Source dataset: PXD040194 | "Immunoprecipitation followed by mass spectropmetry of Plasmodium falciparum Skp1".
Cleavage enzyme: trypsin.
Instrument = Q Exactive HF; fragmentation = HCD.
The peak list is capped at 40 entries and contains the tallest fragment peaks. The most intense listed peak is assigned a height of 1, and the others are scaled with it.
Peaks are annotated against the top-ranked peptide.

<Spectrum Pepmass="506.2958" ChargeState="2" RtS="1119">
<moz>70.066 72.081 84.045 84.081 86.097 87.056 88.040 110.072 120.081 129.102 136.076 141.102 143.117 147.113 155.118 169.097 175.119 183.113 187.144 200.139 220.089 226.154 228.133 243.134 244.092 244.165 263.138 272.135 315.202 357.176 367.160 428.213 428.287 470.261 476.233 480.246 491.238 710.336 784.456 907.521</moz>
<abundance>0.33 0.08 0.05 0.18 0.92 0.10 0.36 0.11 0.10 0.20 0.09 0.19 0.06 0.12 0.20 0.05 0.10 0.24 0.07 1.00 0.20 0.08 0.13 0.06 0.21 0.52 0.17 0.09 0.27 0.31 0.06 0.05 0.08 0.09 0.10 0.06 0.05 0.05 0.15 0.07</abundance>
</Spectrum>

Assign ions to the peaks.
- 147.11: y(1)+ +K
- 244.17: y(2)+ +P
- 315.20: y(3)+ +A
- 428.29: y(4)+ +I
- 784.46: y(7)+ +NEI
- 228.13: b(2)+ +NI
- 129.10: y(1)-H2O+
- 226.15: y(2)-H2O+
- 87.06: a(1)+
- 200.14: a(2)+
- 141.10: AP-CO internal
- 169.10: AP internal
- 243.13: EI internal
- 244.09: NE internal
- 357.18: INE internal
- 470.26: INEI internal
- 70.07: imm(P)
- 84.05: imm(E-H2O)
- 84.08: imm(K-NH3)
- 86.10: imm(L/I)

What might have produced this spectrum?
1. NINEIIAPK, 0.99

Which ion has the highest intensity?
The peak at m/z 200.139 is assigned to a(2)+, which represents the first 2 residues (NI), charge 1+, minus CO.

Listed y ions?
y1, y2, y3, y4 and y7.

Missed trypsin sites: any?
No, none.

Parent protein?
Enolase (ENO, Q8IJN7), residues 70 to 78.